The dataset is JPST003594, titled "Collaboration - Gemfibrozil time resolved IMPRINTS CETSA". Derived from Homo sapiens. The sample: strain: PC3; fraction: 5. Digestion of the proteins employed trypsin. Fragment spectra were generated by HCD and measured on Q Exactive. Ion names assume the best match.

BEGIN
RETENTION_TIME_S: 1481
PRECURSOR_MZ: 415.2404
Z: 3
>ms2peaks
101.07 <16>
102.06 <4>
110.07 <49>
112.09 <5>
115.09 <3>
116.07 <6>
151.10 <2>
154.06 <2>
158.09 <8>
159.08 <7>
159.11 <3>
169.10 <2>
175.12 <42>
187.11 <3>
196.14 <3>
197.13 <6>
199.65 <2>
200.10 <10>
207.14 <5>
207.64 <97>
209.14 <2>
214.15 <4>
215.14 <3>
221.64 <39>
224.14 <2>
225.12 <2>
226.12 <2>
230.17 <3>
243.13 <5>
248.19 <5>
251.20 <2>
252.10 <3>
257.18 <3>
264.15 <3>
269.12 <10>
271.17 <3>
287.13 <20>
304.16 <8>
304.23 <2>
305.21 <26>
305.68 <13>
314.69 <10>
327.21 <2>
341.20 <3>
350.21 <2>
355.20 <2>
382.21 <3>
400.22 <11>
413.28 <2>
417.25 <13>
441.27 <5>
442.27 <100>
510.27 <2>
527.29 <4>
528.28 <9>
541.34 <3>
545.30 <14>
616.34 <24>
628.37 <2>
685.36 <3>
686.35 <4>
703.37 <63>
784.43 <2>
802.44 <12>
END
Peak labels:
175.12: y1
304.16: y2
417.25: y3
545.30: y4
616.34: y5
703.37: y6
802.44: y7
442.27: b1
221.64: b1++
541.34: b2
271.17: b2++
628.37: b3
314.69: b3++
350.21: b4++
158.09: y1-NH3
287.13: y2-NH3
400.22: y3-NH3
527.29: y4-H2O
528.28: y4-NH3
264.15: y4-H2O++
685.36: y6-H2O
686.35: y6-NH3
784.43: y7-H2O
305.68: b3-H2O++
341.20: b4-H2O++
159.08: int(SA)
159.11: int(VS-CO)
169.10: int(VS-H2O)
187.11: int(VS)
200.10: int(AQ)
215.14: int(LE-CO)
225.12: int(LE-H2O)
243.13: int(LE)
101.07: imm. Q
102.06: imm. E
110.07: imm. H
112.09: imm. R-NH3
305.21: whole tag
Assignment: [TMTpro]-HVSAQLER - 0.99
Mods: a TMTpro tag on the N-terminus
Elemental formula: C47[13C]7H91N15[15N]2O16
Calculated monoisotopic mass: 1242.7005 Da
Share of listed intensity explained: 75%
Protein's organism: Homo sapiens
Measured neutral mass: 1242.699 Da